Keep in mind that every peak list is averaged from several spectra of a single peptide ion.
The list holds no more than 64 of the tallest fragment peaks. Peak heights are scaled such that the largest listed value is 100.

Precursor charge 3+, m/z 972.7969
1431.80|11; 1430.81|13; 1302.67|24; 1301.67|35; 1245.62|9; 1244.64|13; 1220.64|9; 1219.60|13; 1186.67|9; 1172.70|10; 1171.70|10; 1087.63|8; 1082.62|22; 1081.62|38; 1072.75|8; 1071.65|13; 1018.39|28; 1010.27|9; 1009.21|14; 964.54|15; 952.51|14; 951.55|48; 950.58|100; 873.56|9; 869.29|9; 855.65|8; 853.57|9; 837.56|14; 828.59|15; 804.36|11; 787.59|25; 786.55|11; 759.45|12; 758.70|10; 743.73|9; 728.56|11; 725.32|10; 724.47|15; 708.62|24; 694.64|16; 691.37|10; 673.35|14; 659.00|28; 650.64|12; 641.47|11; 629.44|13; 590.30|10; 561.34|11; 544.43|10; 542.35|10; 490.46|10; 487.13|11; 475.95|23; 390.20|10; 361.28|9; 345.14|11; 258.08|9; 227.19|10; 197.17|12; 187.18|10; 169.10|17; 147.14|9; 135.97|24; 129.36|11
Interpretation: VPPPHLSPFVDNDAEGYMPEYAETIK (0.99)
PTMs: none; Chemical formula: C133H194N30O42S; Calculated monoisotopic mass: 2915.3688 Da; Share of listed intensity explained: 50%; Bond coverage: 18 of 25; Residues the ladder does not order: V1-P2, P3-L6, P8-F9, N12-D13, T24-I25
Peak identities: y1 at 147.14, b2 at 197.17, y3 at 361.28, y8++ at 475.95, b9++ at 487.13, y4 at 490.46, y5 at 561.34, b6 at 641.47, b13++ at 708.62, y6 at 724.47, b7 at 728.56, y7 at 853.57, y8 at 950.58, y8 isotope at 951.55, b10 at 1071.65, b10 isotope at 1072.75, y9 at 1081.62, y9 isotope at 1082.62, b11 at 1186.67, y10 at 1244.64, y10 isotope at 1245.62, y11 at 1301.67, y11 isotope at 1302.67, y12 at 1430.81, y12 isotope at 1431.80

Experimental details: The sample comes from Zea mays. The spectra were recorded with HCD fragmentation. MS2 resolution: low (0.5 m/z tolerance).